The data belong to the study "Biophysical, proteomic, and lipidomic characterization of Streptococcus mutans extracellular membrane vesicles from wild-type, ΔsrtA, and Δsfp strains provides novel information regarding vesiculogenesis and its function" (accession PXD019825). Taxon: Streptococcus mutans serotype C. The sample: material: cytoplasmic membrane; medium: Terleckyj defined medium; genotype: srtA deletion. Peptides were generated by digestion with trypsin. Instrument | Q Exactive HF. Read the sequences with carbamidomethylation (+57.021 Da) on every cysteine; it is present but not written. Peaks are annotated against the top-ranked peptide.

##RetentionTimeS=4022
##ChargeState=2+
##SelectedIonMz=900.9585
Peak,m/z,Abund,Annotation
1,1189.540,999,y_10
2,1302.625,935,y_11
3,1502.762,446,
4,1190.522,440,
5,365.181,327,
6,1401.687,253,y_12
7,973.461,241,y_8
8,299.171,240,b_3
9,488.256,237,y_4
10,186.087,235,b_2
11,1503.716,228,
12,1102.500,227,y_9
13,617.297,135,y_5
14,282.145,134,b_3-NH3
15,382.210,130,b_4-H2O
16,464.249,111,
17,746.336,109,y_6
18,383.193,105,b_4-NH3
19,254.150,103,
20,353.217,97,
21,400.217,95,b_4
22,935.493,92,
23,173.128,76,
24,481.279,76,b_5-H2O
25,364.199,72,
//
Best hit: QGITVLSENLEEAQNR
Probability correct: 99%
Elemental formula: C74H125N23O29 | Calculated mass: 1799.9014 Da | Precursor mass error: +0.6 ppm | Protein match: Lysozyme family protein (IGS65_002845, A0AAX1K456) | Precursor neutral mass: 1799.902 Da | Residues whose order the peaks leave open: Q1-G2, N9-L10, A13-R16